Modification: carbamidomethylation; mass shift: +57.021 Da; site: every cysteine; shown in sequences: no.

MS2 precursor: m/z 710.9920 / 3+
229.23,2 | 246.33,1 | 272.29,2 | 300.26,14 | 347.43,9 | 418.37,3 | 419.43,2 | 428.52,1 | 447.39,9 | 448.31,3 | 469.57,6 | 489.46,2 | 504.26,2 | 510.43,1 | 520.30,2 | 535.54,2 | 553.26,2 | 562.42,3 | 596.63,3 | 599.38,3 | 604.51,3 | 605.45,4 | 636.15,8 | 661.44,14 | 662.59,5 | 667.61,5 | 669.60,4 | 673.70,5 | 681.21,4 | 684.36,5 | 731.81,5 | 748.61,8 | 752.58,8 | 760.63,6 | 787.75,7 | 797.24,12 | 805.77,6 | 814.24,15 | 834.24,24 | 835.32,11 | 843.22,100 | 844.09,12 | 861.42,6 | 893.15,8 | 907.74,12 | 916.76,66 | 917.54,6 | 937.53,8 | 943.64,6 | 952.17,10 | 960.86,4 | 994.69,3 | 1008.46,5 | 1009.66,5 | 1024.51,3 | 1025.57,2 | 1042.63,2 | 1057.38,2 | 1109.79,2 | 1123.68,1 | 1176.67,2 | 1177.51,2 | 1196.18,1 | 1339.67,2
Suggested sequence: (+42.01)-ADAFGDELFSVFEGDAATAR
Assignment confidence: confident, 99%
Modifications: acetylation on the N-terminus | Intensity explained: 67% | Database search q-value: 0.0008 | Neutral mass: 2129.954 Da | Order not shown by the fragments: A1-D2, D6-L8, S10-V11, F12-E13, D15-A16, T18-R20
Peak labels:
229.23,2 n/a | 246.33,1 n/a | 272.29,2 a3 | 300.26,14 b3 | 347.43,9 y3 | 418.37,3 y4 | 419.43,2 n/a | 428.52,1 n/a | 447.39,9 b4 | 448.31,3 b4 M+1 | 469.57,6 y9^2 | 489.46,2 n/a | 504.26,2 b5 | 510.43,1 n/a | 520.30,2 n/a | 535.54,2 n/a | 553.26,2 n/a | 562.42,3 y11^2 | 596.63,3 n/a | 599.38,3 n/a | 604.51,3 y6 | 605.45,4 n/a | 636.15,8 y12^2 | 661.44,14 y7 | 662.59,5 n/a | 667.61,5 n/a | 669.60,4 n/a | 673.70,5 n/a | 681.21,4 n/a | 684.36,5 n/a | 731.81,5 n/a | 748.61,8 n/a | 752.58,8 n/a | 760.63,6 n/a | 787.75,7 n/a | 797.24,12 n/a | 805.77,6 n/a | 814.24,15 y15^2 | 834.24,24 y16-18^2 | 835.32,11 n/a | 843.22,100 y16^2 | 844.09,12 n/a | 861.42,6 b8 | 893.15,8 b17^2 | 907.74,12 y17-18^2 | 916.76,66 y17^2 | 917.54,6 n/a | 937.53,8 y9 | 943.64,6 n/a | 952.17,10 y18^2 | 960.86,4 n/a | 994.69,3 n/a | 1008.46,5 b9 | 1009.66,5 n/a | 1024.51,3 n/a | 1025.57,2 n/a | 1042.63,2 n/a | 1057.38,2 n/a | 1109.79,2 n/a | 1123.68,1 y11 | 1176.67,2 b11-18 | 1177.51,2 b11-18 M+1 | 1196.18,1 n/a | 1339.67,2 n/a

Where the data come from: In terms of species, the sample is from Gallus gallus. The study uses SILAC-based quantitative proteomics to characterise the protein composition of the mitotic chromosome scaffold in chicken cells. Heavy-labelled (Arg10/Lys8) and light samples are mixed and measured together, so each run holds several conditions. SILAC labelling (Arg10, Lys8), chromosome scaffold isolation; LC-MS/MS on LTQ Orbitrap Velos with CID and ion trap MS2. The peptides come from proteins digested with trypsin. The mass spectrometer was LTQ Orbitrap Velos. Fragments were measured at unit resolution, so match them within 0.5 m/z.